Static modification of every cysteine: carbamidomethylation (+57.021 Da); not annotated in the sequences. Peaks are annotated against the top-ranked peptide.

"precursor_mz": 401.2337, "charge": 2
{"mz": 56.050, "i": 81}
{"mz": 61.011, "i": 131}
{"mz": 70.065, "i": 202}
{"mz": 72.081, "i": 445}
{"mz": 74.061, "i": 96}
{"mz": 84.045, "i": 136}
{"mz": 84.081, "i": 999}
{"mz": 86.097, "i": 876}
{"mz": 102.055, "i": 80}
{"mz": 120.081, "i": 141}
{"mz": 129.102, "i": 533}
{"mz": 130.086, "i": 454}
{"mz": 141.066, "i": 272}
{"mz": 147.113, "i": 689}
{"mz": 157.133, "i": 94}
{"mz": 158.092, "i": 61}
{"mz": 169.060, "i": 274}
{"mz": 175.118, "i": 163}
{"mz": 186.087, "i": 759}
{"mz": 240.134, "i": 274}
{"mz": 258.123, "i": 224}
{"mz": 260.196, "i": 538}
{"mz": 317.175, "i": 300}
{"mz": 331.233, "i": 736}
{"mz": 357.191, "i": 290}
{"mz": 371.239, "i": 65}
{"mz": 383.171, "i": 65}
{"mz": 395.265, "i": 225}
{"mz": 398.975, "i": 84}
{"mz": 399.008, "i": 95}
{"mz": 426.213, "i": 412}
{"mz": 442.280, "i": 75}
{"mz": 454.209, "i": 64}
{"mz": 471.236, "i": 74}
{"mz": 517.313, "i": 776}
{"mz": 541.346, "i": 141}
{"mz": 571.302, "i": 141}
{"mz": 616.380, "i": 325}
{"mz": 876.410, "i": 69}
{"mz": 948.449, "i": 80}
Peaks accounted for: 84.081 Imm-K-NH3; 86.097 Imm-L/I; 517.313 y4; 186.087 b2; 331.233 y3; 147.113 y1; 260.196 y2; 129.102 y1-H2O; 130.086 y1-NH3; 72.081 Imm-V; 616.380 y5; 357.191 internal-VWA; 169.060 b2-NH3; 258.123 internal-WA; 471.236 b4; 454.209 b4-NH3; 158.092 a2
Putative peptide: ANVWALK 99%
Mods: none
Formula: C38H60N10O9
Bond coverage: 5 of 6
Organism: Schistosoma mansoni
Neutral mass: 800.453 Da

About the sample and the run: Source species: Schistosoma mansoni. Experimental condition: material: esophageal fragment of adult worm; time: adult, 45 days after mouse infection. Enzyme: trypsin. Source instrument: Q Exactive HF.